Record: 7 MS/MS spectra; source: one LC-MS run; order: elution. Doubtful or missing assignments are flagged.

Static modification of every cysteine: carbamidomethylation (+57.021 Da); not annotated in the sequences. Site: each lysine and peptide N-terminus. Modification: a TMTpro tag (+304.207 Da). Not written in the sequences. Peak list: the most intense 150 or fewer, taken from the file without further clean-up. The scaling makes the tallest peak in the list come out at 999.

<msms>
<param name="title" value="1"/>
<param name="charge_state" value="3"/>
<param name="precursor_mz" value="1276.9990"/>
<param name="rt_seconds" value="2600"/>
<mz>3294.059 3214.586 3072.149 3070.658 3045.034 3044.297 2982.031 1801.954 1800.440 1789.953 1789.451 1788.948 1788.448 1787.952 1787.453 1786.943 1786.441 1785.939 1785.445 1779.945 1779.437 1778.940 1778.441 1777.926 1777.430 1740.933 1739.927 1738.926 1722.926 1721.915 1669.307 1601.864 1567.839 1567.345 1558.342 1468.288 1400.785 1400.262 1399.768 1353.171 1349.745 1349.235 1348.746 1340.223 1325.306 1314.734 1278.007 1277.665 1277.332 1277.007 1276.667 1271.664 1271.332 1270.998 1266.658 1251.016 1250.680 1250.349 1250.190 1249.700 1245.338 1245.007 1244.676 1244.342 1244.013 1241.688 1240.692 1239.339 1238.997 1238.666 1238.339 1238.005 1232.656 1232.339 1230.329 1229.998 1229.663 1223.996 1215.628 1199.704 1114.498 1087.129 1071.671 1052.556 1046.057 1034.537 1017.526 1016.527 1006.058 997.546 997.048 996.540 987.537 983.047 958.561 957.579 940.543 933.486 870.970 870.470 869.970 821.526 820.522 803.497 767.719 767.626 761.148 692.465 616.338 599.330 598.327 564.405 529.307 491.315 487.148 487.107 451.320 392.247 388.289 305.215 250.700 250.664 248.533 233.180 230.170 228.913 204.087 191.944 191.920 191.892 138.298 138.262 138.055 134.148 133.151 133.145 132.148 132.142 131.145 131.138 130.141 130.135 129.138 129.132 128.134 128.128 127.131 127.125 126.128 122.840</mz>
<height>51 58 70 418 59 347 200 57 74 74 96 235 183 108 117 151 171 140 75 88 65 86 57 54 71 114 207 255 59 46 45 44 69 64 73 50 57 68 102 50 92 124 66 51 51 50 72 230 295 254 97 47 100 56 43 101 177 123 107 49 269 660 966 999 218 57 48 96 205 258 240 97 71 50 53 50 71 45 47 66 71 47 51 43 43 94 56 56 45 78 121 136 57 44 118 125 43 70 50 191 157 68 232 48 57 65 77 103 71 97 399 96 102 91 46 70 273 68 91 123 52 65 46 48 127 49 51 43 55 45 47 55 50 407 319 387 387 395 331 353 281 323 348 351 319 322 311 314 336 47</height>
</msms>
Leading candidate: SHSPT(ph)HTPTPETKPPTEDELHQQIK as its M+1 isotope
Est. probability: 0.30
Other possibilities: SHSPTHT(ph)PTPETKPPTEDELHQQIK as its M+1 isotope (prob. 0.30); SHS(ph)PTHTPTPETKPPTEDELHQQIK as its M+1 isotope (prob. 0.20); SHSPTHTPT(ph)PETKPPTEDELHQQIK as its M+1 isotope (prob. 0.15)
The doubt is over which residue is modified.
From protein: Regulator of G-protein signaling 7 (Rgs7, O54829)
Neutral mass: 3827.975 Da (M+1 peak)
Labelled peaks for the first candidate:
* 126.128 = reporter
* 127.125 = reporter
* 127.131 = reporter
* 128.128 = reporter
* 128.134 = reporter
* 129.132 = reporter
* 129.138 = reporter
* 130.135 = reporter
* 130.141 = reporter
* 131.138 = reporter
* 131.145 = reporter
* 132.142 = reporter
* 132.148 = reporter
* 133.145 = reporter
* 133.151 = reporter
* 134.148 = reporter
* 305.215 = cleaved tag
* 392.247 = b1
* 451.320 = y1
* 529.307 = b2
* 564.405 = y2
* 598.327 = b3-H2O
* 599.330 = b3-H2O M+1
* 616.338 = b3
* 692.465 = y3
* 803.497 = y4-NH3
* 820.522 = y4
* 821.526 = y4 M+1
* 869.970 = y12 2+
* 870.470 = y12 2+ M+1
* 870.970 = y12 2+ M+2
* 933.486 = b6-H3PO4
* 940.543 = y5-NH3
* 957.579 = y5
* 996.540 = b13-H3PO4 2+
* 997.048 = b13-H3PO4 2+ M+1
* 997.546 = b13-H3PO4 2+ M+2
* 1034.537 = b7-H3PO4
* 1114.498 = b7-H2O
* 1199.704 = y7
* 1240.692 = y16-H2O 2+
* 1244.013 = parent-H3PO4 3+
* 1244.342 = parent-H3PO4 3+ M+1
* 1244.676 = parent-H3PO4 3+ M+2
* 1245.007 = parent-H3PO4 3+ M+3
* 1249.700 = y16 2+
* 1270.998 = parent-NH3 3+
* 1271.332 = parent-NH3 3+ M+1
* 1271.664 = parent-NH3 3+ M+2
* 1276.667 = parent 3+
* 1277.007 = parent 3+ M+1
* 1277.332 = parent 3+ M+2
* 1277.665 = parent 3+ M+3
* 1314.734 = y8
* 1340.223 = y18-NH3 2+
* 1348.746 = y18 2+
* 1721.915 = y12-NH3
* 1722.926 = y12-NH3 M+1
* 1738.926 = y12
* 1739.927 = y12 M+1
* 1740.933 = y12 M+2

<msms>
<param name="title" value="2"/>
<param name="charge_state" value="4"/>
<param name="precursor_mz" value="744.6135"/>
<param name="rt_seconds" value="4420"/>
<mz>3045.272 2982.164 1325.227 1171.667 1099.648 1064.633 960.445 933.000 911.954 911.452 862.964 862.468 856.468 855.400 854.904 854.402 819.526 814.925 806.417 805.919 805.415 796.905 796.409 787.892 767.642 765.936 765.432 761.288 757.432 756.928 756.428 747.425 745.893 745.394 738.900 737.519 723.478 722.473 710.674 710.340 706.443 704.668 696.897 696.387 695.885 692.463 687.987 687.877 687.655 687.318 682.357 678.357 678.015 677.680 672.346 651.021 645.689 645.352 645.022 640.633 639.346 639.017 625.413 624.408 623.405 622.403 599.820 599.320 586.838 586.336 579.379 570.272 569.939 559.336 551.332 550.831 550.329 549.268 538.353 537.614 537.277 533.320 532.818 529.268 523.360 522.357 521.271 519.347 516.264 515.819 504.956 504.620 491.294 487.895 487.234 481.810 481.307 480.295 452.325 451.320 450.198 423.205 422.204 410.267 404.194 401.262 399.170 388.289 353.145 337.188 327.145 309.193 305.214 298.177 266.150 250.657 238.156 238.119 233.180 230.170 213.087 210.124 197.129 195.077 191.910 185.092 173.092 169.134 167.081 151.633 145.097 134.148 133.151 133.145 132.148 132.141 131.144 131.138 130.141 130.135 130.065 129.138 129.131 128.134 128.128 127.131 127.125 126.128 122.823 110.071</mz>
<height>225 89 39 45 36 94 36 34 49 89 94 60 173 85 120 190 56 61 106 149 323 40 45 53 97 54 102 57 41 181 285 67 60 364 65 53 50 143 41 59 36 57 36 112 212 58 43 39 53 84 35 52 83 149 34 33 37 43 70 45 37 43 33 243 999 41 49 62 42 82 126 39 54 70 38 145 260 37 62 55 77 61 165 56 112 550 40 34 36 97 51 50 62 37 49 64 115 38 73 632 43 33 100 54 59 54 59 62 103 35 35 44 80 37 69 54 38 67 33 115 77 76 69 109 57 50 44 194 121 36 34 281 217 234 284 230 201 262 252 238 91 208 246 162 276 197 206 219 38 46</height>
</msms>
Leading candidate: KSHS(ph)S(ph)PSLNPDAS(ph)PVTAK
Est. probability: 0.55
Other possibilities: KSHS(ph)SPS(ph)LNPDAS(ph)PVTAK (prob. 0.30); KSHSS(ph)PS(ph)LNPDAS(ph)PVTAK (prob. 0.05)
The doubt is over which residue is modified.
From protein: PH and SEC7 domain-containing protein 3 (Psd3, Q2PFD7)
Neutral mass: 2974.425 Da
Labelled peaks for the first candidate:
* 110.071 = immonium H
* 126.128 = reporter
* 127.125 = reporter
* 127.131 = reporter
* 128.128 = reporter
* 128.134 = reporter
* 129.131 = reporter
* 129.138 = reporter
* 130.135 = reporter
* 130.141 = reporter
* 131.138 = reporter
* 131.144 = reporter
* 132.141 = reporter
* 132.148 = reporter
* 133.145 = reporter
* 133.151 = reporter
* 134.148 = reporter
* 298.177 = internal PSL
* 305.214 = cleaved tag
* 401.262 = y5-H2O 2+
* 410.267 = y5 2+
* 451.320 = y1
* 452.325 = y1 M+1
* 480.295 = y7-H3PO4 2+
* 481.307 = b3 2+
* 481.810 = b3 2+ M+1
* 515.819 = b4-H3PO4 2+
* 522.357 = y2
* 523.360 = y2 M+1
* 586.336 = y9-H3PO4 2+
* 586.838 = y9-H3PO4 2+ M+1
* 599.320 = b5-H3PO4 2+
* 599.820 = b5-H3PO4 2+ M+1
* 623.405 = y3
* 624.408 = y3 M+1
* 625.413 = y3 M+2
* 722.473 = y4
* 723.478 = y4 M+1
* 737.519 = b1
* 787.892 = b8-H2O 2+
* 819.526 = y5
* 1171.667 = y9-H3PO4

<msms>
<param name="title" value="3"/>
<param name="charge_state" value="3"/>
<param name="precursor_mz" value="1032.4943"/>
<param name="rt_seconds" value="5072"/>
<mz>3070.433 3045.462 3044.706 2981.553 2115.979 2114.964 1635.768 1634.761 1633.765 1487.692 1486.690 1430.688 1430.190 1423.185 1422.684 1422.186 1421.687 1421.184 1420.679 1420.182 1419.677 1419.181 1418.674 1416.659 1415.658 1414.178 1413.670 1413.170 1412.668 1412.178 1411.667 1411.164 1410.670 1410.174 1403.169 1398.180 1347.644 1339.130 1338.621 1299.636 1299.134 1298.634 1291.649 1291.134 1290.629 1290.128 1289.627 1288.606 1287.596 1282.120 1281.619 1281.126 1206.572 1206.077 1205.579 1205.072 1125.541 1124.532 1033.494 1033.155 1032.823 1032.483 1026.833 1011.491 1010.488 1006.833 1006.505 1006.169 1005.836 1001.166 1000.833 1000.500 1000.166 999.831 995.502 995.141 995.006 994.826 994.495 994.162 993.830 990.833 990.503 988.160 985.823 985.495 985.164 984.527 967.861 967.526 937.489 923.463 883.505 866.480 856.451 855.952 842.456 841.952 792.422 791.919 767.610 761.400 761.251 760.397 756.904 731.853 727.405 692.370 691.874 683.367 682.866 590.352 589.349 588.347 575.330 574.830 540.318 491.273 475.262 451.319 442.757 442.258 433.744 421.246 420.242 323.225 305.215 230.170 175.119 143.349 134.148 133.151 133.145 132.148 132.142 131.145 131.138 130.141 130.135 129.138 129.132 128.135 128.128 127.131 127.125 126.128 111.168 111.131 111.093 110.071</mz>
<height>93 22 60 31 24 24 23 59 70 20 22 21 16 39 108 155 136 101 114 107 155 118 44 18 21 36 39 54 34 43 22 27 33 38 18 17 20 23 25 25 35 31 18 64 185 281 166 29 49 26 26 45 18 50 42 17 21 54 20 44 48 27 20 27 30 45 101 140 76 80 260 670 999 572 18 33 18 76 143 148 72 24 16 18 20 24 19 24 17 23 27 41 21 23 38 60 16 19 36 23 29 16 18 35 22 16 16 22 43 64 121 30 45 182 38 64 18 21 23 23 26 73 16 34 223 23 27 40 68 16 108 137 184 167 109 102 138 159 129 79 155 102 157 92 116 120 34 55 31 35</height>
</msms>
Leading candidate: N(deam)GLHRPVS(ph)TDFAQYNSYGDISGGVR
Est. probability: 0.90
Other possibilities: none in contention
Precursor mass error: +4.5 ppm
Backbone bonds with an ion: 15 of 24
From protein: Actin-binding LIM protein 1 (Ablim1, Q8K4G5)
Neutral mass: 3094.461 Da
Labelled peaks:
* 110.071 = immonium H
* 126.128 = reporter
* 127.125 = reporter
* 127.131 = reporter
* 128.128 = reporter
* 128.135 = reporter
* 129.132 = reporter
* 129.138 = reporter
* 130.135 = reporter
* 130.141 = reporter
* 131.138 = reporter
* 131.145 = reporter
* 132.142 = reporter
* 132.148 = reporter
* 133.145 = reporter
* 133.151 = reporter
* 134.148 = reporter
* 175.119 = y1
* 305.215 = cleaved tag
* 420.242 = b1
* 421.246 = b1 M+1
* 433.744 = b5-NH3 2+
* 442.258 = b5 2+
* 442.757 = b5 2+ M+1
* 475.262 = y5
* 540.318 = b7 2+
* 574.830 = b8-H3PO4 2+
* 575.330 = b8-H3PO4 2+ M+1
* 588.347 = y6
* 589.349 = y6 M+1
* 590.352 = y6 M+2
* 682.866 = b10-H3PO4 2+
* 683.367 = b10-H3PO4 2+ M+1
* 727.405 = b4
* 731.853 = b10 2+
* 760.397 = y8
* 761.400 = y8 M+1
* 791.919 = b12-H3PO4 2+
* 792.422 = b12-H3PO4 2+ M+1
* 855.952 = b13-H3PO4 2+
* 856.451 = b13-H3PO4 2+ M+1
* 866.480 = b5-NH3
* 883.505 = b5
* 923.463 = y9
* 937.489 = b14-H3PO4 2+
* 999.831 = parent-H3PO4 3+
* 1000.166 = parent-H3PO4 3+ M+1
* 1000.500 = parent-H3PO4 3+ M+2
* 1000.833 = parent-H3PO4 3+ M+3
* 1010.488 = y10
* 1011.491 = y10 M+1
* 1124.532 = y11
* 1125.541 = y11 M+1
* 1205.579 = b19-H3PO4 2+
* 1206.077 = b19-H3PO4 2+ M+1
* 1206.572 = b19-H3PO4 2+ M+2
* 1287.596 = y12
* 1288.606 = y12 M+1
* 1289.627 = y24-H3PO4 2+
* 1290.128 = y24-H3PO4 2+ M+1
* 1290.629 = y24-H3PO4 2+ M+2
* 1291.134 = y24-H3PO4 2+ M+3
* 1338.621 = y24 2+
* 1339.130 = y24 2+ M+1
* 1412.178 = b24-H3PO4 2+
* 1412.668 = b24-H3PO4 2+ M+1
* 1413.170 = b24-H3PO4 2+ M+2
* 1413.670 = b24-H3PO4 2+ M+3
* 1415.658 = y13
* 1416.659 = y13 M+1
* 1486.690 = y14
* 1487.692 = y14 M+1
* 1633.765 = y15
* 1634.761 = y15 M+1
* 1635.768 = y15 M+2
* 2114.964 = y20-H3PO4
* 2115.979 = y20-H3PO4 M+1

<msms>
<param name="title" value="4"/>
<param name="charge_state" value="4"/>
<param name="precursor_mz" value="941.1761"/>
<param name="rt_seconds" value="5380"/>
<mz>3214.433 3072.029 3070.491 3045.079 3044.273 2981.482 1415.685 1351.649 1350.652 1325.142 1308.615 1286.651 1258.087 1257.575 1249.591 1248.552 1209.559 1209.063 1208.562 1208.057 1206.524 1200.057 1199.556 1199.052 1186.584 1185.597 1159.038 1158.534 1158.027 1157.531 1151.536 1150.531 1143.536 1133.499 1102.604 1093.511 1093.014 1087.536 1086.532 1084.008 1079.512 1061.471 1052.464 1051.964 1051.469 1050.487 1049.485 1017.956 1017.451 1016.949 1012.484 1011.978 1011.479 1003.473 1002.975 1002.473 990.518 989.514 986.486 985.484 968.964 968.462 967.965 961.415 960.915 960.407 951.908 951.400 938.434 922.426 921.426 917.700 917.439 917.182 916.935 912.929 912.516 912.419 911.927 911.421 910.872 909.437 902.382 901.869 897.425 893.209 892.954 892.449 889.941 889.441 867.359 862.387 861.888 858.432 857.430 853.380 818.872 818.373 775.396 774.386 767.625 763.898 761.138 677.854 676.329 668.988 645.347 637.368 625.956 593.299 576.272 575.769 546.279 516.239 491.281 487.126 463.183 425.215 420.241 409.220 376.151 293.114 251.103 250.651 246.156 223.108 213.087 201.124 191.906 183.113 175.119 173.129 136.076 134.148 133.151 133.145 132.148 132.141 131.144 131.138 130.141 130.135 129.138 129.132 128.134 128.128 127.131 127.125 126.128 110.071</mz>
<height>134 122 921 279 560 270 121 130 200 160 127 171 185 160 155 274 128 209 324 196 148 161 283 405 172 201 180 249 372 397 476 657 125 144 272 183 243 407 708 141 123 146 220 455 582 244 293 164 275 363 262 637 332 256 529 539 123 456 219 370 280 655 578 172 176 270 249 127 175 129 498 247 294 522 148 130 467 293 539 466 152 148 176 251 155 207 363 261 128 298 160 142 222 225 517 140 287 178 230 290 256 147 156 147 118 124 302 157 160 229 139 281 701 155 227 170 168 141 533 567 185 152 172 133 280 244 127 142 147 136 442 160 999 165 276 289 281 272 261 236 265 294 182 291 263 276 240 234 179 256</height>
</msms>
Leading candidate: DWGS(ph)SSGSQGREDSVLSYETVTQM(ox)EVHYAR
Est. probability: 0.70
Other possibilities: DWGSS(ph)SGSQGREDSVLSYETVTQM(ox)EVHYAR (prob. 0.20); DWGSSS(ph)GSQGREDSVLSYETVTQM(ox)EVHYAR (prob. 0.05)
The doubt is over which residue is modified.
From protein: Disks large homolog 4 (Dlg4, Q62108)
Neutral mass: 3760.675 Da
Labelled peaks for the first candidate:
* 110.071 = immonium H
* 126.128 = reporter
* 127.125 = reporter
* 127.131 = reporter
* 128.128 = reporter
* 128.134 = reporter
* 129.132 = reporter
* 129.138 = reporter
* 130.135 = reporter
* 130.141 = reporter
* 131.138 = reporter
* 131.144 = reporter
* 132.141 = reporter
* 132.148 = reporter
* 133.145 = reporter
* 133.151 = reporter
* 134.148 = reporter
* 136.076 = immonium Y
* 173.129 = internal LS-CO
* 175.119 = y1
* 183.113 = internal LS-H2O
* 201.124 = internal LS
* 223.108 = internal SY-CO
* 246.156 = y2
* 251.103 = internal SY
* 293.114 = internal YE
* 376.151 = internal M(ox)EV
* 409.220 = y3
* 420.241 = b1
* 516.239 = y8-H2O 2+
* 546.279 = y4
* 575.769 = y9 2+
* 576.272 = y9 2+ M+1
* 645.347 = y5
* 774.386 = y6
* 775.396 = y6 M+1
* 818.373 = b13-H3PO4 2+
* 818.872 = b13-H3PO4 2+ M+1
* 857.430 = y7-CH4SO
* 858.432 = y7-CH4SO M+1
* 861.888 = b14-H3PO4 2+
* 862.387 = b14-H3PO4 2+ M+1
* 867.359 = b13 2+
* 901.869 = b14-H2O 2+
* 910.872 = b14 2+
* 911.421 = b15-H3PO4 2+
* 911.927 = b15-H3PO4 2+ M+1
* 921.426 = y7
* 922.426 = y7 M+1
* 951.400 = b15-H2O 2+
* 951.908 = b15-H2O 2+ M+1
* 960.407 = b15 2+
* 960.915 = b15 2+ M+1
* 961.415 = b15 2+ M+2
* 967.965 = b16-H3PO4 2+
* 968.462 = b16-H3PO4 2+ M+1
* 968.964 = b16-H3PO4 2+ M+2
* 985.484 = y8-CH4SO
* 986.486 = y8-CH4SO M+1
* 1011.479 = b17-H3PO4 2+
* 1011.978 = b17-H3PO4 2+ M+1
* 1012.484 = b17-H3PO4 2+ M+2
* 1016.949 = b16 2+
* 1017.451 = b16 2+ M+1
* 1017.956 = b16 2+ M+2
* 1049.485 = y8
* 1050.487 = y8 M+1
* 1051.469 = b17-H2O 2+
* 1051.964 = b17-H2O 2+ M+1
* 1052.464 = b17-H2O 2+ M+2
* 1086.532 = y9-CH4SO
* 1087.536 = y9-CH4SO M+1
* 1093.014 = b18-H3PO4 2+
* 1093.511 = b18-H3PO4 2+ M+1
* 1133.499 = y9-NH3
* 1150.531 = y9
* 1151.536 = y9 M+1
* 1157.531 = b19-H3PO4 2+
* 1158.027 = b19-H3PO4 2+ M+1
* 1158.534 = b19-H3PO4 2+ M+2
* 1159.038 = b19-H3PO4 2+ M+3
* 1185.597 = y10-CH4SO
* 1206.524 = b19 2+
* 1208.057 = b20-H3PO4 2+
* 1208.562 = b20-H3PO4 2+ M+1
* 1209.063 = b20-H3PO4 2+ M+2
* 1209.559 = b20-H3PO4 2+ M+3
* 1249.591 = y10
* 1286.651 = y11-CH4SO
* 1350.652 = y11
* 1351.649 = y11 M+1
* 1415.685 = y12-CH4SO

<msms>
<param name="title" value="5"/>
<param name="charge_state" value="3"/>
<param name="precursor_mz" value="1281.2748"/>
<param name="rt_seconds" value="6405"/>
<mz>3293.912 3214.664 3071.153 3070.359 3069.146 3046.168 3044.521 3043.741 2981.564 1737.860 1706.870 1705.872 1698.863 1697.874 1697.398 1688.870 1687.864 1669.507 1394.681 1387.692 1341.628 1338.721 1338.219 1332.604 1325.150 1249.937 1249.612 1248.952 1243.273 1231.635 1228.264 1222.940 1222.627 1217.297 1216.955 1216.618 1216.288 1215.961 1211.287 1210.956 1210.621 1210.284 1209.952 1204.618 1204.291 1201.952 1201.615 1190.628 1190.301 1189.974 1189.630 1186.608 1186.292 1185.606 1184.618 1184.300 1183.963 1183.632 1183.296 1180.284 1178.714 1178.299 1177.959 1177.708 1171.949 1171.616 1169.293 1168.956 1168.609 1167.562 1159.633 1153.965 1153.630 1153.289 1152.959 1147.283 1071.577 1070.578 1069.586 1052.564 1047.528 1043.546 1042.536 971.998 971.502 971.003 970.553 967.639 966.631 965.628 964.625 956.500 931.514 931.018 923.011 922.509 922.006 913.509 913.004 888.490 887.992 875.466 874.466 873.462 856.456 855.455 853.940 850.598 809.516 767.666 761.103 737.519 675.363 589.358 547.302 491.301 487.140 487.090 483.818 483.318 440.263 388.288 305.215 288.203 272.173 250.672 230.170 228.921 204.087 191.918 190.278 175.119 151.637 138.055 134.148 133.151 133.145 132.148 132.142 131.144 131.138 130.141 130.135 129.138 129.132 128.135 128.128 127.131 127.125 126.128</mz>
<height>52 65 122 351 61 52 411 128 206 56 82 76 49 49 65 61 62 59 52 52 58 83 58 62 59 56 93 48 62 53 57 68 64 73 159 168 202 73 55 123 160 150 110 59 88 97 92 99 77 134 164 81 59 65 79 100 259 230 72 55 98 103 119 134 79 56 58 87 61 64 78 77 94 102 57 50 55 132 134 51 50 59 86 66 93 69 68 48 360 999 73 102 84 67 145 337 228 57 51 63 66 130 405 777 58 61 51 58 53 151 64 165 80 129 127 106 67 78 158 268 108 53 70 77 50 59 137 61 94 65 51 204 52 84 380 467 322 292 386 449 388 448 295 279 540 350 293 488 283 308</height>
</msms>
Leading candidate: KLDPDTS(ph)DCT(ph)PEKDLT(ph)PTQCVLR
Est. probability: 0.50
Other possibilities: KLDPDT(ph)S(ph)DCTPEKDLT(ph)PTQCVLR (prob. 0.25); KLDPDT(ph)SDCT(ph)PEKDLT(ph)PTQCVLR (prob. 0.20)
The doubt is over which residue is modified.
From protein: Mitogen-activated protein kinase kinase kinase 12 (Map3k12, Q60700)
Neutral mass: 3840.803 Da
Labelled peaks for the first candidate:
* 126.128 = reporter
* 127.125 = reporter
* 127.131 = reporter
* 128.128 = reporter
* 128.135 = reporter
* 129.132 = reporter
* 129.138 = reporter
* 130.135 = reporter
* 130.141 = reporter
* 131.138 = reporter
* 131.144 = reporter
* 132.142 = reporter
* 132.148 = reporter
* 133.145 = reporter
* 133.151 = reporter
* 134.148 = reporter
* 175.119 = y1
* 288.203 = y2
* 305.215 = cleaved tag
* 483.318 = b3 2+
* 483.818 = b3 2+ M+1
* 547.302 = y4
* 589.358 = b5 2+
* 675.363 = y5
* 737.519 = b1
* 850.598 = b2
* 855.455 = y7-H2O
* 856.456 = y7-H2O M+1
* 873.462 = y7
* 874.466 = y7 M+1
* 875.466 = y7 M+2
* 922.006 = y13-H3PO4 2+
* 922.509 = y13-H3PO4 2+ M+1
* 923.011 = y13-H3PO4 2+ M+2
* 956.500 = y8-H3PO4
* 965.628 = b3
* 966.631 = b3 M+1
* 967.639 = b3 M+2
* 971.003 = y13 2+
* 971.502 = y13 2+ M+1
* 971.998 = y13 2+ M+2
* 1069.586 = y9-H3PO4
* 1167.562 = y9
* 1177.708 = b5
* 1178.714 = b5 M+1
* 1184.618 = y10-H3PO4
* 1231.635 = b13-H3PO4 2+
* 1394.681 = b15 2+
* 1697.874 = y11-NH3

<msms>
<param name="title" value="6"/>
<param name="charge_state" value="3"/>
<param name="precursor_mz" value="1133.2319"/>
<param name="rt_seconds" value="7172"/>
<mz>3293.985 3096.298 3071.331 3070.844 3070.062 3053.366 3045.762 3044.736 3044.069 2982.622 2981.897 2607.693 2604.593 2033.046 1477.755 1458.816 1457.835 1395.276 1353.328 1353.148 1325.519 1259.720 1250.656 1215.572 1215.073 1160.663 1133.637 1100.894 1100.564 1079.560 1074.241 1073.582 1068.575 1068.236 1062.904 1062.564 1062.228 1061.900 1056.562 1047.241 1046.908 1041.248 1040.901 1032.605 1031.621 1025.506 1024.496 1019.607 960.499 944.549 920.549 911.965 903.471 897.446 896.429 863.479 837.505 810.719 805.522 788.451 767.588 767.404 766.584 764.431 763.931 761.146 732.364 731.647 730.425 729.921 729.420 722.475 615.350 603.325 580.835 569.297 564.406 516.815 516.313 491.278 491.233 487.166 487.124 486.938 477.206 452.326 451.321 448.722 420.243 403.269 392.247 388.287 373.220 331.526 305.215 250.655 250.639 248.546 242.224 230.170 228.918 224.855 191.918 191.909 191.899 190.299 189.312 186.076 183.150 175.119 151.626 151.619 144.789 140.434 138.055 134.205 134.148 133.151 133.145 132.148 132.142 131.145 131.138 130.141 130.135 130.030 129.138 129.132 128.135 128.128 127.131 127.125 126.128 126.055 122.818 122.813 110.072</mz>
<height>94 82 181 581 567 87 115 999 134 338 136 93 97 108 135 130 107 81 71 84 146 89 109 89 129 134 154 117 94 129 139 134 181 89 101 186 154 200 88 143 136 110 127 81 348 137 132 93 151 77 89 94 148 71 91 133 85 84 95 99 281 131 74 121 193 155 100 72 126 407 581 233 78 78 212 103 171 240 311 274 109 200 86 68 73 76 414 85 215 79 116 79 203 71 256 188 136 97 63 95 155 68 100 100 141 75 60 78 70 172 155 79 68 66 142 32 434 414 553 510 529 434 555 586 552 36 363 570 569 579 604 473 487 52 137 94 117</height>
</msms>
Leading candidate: NM(ox)T(ph)VEQLLTGSPTS(ph)PTVEPEKPTR as its M+1 isotope
Est. probability: 0.25
Other possibilities: N(deam)M(ox)T(ph)VEQLLTGSPT(ph)SPTVEPEKPTR (prob. 0.25); NM(ox)TVEQLLTGS(ph)PTS(ph)PTVEPEKPTR as its M+1 isotope (prob. 0.20); NM(ox)TVEQLLT(ph)GSPTS(ph)PTVEPEKPTR as its M+1 isotope (prob. 0.05)
Neutral mass: 3396.674 Da (M+1 peak)
Labelled peaks for the first candidate:
* 126.128 = reporter
* 127.125 = reporter
* 127.131 = reporter
* 128.128 = reporter
* 128.135 = reporter
* 129.132 = reporter
* 129.138 = reporter
* 130.135 = reporter
* 130.141 = reporter
* 131.138 = reporter
* 131.145 = reporter
* 132.142 = reporter
* 132.148 = reporter
* 133.145 = reporter
* 133.151 = reporter
* 134.148 = reporter
* 175.119 = y1
* 305.215 = cleaved tag
* 373.220 = y3
* 403.269 = y4 2+
* 516.313 = y6 2+
* 516.815 = y6 2+ M+1
* 580.835 = y7 2+
* 729.420 = y10 2+
* 729.921 = y10 2+ M+1
* 730.425 = y10 2+ M+2
* 763.931 = y11-H3PO4 2+
* 764.431 = y11-H3PO4 2+ M+1
* 805.522 = y4
* 911.965 = y13 2+
* 1025.506 = y16-H2O 2+
* 1031.621 = y6
* 1160.663 = y7
* 1259.720 = y8
* 1457.835 = y10

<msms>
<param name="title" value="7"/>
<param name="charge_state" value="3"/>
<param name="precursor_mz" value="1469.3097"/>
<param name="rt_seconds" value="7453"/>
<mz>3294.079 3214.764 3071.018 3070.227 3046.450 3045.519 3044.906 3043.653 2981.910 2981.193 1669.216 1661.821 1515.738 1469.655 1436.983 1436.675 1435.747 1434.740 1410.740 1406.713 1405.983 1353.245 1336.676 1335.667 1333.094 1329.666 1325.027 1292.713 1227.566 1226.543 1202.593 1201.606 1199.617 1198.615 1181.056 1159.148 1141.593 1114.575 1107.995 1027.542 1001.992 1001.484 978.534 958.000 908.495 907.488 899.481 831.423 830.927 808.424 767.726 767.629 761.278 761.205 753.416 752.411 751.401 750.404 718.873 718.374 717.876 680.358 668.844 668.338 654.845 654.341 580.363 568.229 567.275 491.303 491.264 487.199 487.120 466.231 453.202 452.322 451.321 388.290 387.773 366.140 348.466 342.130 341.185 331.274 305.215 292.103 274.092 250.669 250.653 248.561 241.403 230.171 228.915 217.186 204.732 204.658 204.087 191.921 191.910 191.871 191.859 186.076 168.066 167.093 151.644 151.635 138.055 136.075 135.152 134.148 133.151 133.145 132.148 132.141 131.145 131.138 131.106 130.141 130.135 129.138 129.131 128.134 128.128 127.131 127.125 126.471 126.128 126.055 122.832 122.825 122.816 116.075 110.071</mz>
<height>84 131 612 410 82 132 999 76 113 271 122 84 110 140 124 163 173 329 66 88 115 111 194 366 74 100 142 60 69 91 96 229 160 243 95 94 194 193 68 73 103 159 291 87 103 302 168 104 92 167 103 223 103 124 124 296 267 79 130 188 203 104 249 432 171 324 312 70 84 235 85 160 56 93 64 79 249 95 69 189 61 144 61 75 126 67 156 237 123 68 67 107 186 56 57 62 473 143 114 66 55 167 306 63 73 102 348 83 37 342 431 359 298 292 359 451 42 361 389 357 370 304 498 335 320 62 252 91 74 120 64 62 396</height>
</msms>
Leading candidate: CTIAGVAY(ph)GHVPEPEDYGCSPDEWQSSQFGDEK as its M+2 isotope
Est. probability: 0.75
Other possibilities: CTIAGVAYGHVPEPEDYGCS(ph)PDEWQSSQFGDEK as its M+2 isotope (prob. 0.10)
The doubt is over which residue is modified.
From protein: Phospholipid-transporting ATPase IA (Atp8a1, P70704)
Neutral mass: 4404.907 Da (M+2 peak)
Labelled peaks for the first candidate:
* 110.071 = immonium H
* 126.128 = reporter
* 127.125 = reporter
* 127.131 = reporter
* 128.128 = reporter
* 128.134 = reporter
* 129.131 = reporter
* 129.138 = reporter
* 130.135 = reporter
* 130.141 = reporter
* 131.138 = reporter
* 131.145 = reporter
* 132.141 = reporter
* 132.148 = reporter
* 133.145 = reporter
* 133.151 = reporter
* 134.148 = reporter
* 135.152 = reporter
* 136.075 = immonium Y
* 305.215 = cleaved tag
* 451.321 = y1
* 452.322 = y1 M+1
* 580.363 = y2
* 752.411 = y4
* 753.416 = y4 M+1
* 899.481 = y5
* 1027.542 = y6
* 1114.575 = y7
* 1201.606 = y8
* 1329.666 = y9
* 1515.738 = y10

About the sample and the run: Sample: Mus musculus. Experimental condition: material: whole brain; time: postnatal day 21; extract: phosphopeptide immunoaffinity enrichment. Protease used: trypsin. Acquisition details: instrument Orbitrap Fusion, fragmentation HCD.